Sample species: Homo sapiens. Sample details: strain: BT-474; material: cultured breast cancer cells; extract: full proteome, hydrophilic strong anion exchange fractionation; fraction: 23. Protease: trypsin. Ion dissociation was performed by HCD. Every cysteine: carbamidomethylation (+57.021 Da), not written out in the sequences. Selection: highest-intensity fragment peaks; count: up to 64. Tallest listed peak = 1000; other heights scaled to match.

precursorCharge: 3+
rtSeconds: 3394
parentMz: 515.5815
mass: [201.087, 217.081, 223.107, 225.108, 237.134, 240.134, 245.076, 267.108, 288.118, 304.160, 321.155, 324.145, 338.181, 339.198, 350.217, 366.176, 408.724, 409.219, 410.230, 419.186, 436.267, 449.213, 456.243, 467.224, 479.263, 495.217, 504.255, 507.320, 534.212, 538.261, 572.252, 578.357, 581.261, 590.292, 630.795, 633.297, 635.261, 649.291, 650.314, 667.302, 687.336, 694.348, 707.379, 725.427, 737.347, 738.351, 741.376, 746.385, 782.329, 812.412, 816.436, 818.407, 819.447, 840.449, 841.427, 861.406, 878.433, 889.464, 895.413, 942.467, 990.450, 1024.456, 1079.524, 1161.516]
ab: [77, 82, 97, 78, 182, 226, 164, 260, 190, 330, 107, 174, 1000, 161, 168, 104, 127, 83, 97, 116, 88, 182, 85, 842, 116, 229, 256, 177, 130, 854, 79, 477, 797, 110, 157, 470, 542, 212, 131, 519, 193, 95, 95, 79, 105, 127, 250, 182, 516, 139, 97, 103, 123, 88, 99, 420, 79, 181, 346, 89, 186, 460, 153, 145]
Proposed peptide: [Carbamyl]-QLVHELDEAEYR
Assignment confidence: near certain
Runners-up: none
Elemental formula: C66H101N19O24 | Calculated mass: 1543.7267 Da | Error: -2.6 ppm | Explained intensity: 65% | Protein: Proteasome activator complex subunit 1 (PSME1, Q06323) | Organism: Homo sapiens | Order not fixed by the main ion series: Y11-R12
Peak identities: 338.181 is y2, 538.261 is y4, 467.224 is y3, 581.261 is y9++, 667.302 is y5, 782.329 is y6, 633.297 is b5-NH3, 1024.456 is y8, 861.406 is b7-NH3, 895.413 is y7, 267.108 is internal HE, 504.255 is b4-NH3, 495.217 is internal HELD, 649.291 is y5-H2O, 687.336 is y11++, 990.450 is b8-NH3, 746.385 is b6-NH3, 237.134 is internal VH, 449.213 is y3-H2O, 350.217 is internal LVH, 245.076 is internal DE, 630.795 is y10++, 1161.516 is y9, 479.263 is internal LVHE, 321.155 is y2-NH3, 366.176 is internal VHE, 217.081 is internal DE-CO, 572.252 is y9-H2O++, 878.433 is b7, 225.108 is y3-H2O++, 201.087 is internal EA